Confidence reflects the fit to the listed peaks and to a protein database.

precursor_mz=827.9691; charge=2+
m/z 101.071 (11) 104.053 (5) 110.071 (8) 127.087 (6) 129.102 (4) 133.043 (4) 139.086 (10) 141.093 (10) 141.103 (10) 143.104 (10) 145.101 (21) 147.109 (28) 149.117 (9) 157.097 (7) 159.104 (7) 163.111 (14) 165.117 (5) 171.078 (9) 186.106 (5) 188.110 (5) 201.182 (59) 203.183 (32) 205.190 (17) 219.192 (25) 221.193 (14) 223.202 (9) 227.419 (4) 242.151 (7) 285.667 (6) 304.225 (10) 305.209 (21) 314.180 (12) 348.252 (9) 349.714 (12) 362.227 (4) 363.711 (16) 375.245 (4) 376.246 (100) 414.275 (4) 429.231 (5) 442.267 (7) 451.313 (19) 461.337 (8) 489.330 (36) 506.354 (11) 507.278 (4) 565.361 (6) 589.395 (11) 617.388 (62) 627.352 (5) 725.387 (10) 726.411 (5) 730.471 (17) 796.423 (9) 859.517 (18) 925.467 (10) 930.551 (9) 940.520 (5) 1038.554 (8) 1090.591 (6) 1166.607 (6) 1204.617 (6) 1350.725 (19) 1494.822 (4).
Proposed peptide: (itraq8)-ALQIEAC(cam)NK(itraq8) 99%
Modifications: an iTRAQ 8-plex tag on the N-terminus, carbamidomethylation on C7 and an iTRAQ 8-plex tag on K9 | Elemental formula: C57[13C]14H123N19[15N]2O21S | Calculated mass: 1653.9334 Da | Error: -5.9 ppm
Ion assignments: 376.246: b(1), 617.388: b(3), 489.330: b(2), 305.209: cleaved tag, 451.313: y(1), 859.517: b(5), 730.471: b(4), 589.395: a(3), 101.071: imm Q, 925.467: y(5), 725.387: y(3), 930.551: b(6), 796.423: y(4), 348.252: a(1), 1038.554: y(6), 461.337: a(2), 1204.617: b(8), 565.361: y(2), 1166.607: y(7), 1090.591: b(7), 133.043: imm C(cam)

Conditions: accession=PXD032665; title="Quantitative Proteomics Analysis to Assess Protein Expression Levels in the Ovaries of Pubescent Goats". The sample under study is from Capra hircus. The proteins were cleaved with trypsin. MS instrument: Q Exactive HF.